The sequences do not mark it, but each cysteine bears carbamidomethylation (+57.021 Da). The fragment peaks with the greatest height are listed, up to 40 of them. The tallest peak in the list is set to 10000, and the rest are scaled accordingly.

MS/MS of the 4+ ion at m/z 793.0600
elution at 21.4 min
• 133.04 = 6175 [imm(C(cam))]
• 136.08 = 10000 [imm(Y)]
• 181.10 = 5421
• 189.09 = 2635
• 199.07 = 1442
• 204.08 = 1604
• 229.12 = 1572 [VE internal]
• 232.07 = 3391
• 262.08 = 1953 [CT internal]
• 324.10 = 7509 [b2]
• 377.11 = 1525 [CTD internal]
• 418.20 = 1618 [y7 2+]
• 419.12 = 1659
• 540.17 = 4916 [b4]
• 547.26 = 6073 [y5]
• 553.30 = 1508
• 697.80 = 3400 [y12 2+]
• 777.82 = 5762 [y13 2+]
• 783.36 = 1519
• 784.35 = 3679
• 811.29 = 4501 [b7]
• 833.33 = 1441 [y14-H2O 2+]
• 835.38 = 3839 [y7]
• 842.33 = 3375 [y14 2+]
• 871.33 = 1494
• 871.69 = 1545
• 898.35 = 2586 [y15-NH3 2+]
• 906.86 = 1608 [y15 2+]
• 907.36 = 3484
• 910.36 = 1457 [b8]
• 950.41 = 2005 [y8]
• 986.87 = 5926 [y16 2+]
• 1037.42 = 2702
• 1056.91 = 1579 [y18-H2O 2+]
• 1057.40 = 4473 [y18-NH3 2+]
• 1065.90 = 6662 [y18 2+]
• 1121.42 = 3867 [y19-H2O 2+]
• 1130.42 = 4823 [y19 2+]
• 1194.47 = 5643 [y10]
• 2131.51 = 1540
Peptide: YCTDPSSVEGTCEECSIDEDCKSNNGR (0.99)
Modifications: only the fixed ones | Formula: C121H189N37O55S4 | Cleavages seen: 14 of 26 | Protein's organism: Homo sapiens

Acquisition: The biological material was derived from Homo sapiens. Note that fragmentation was by HCD.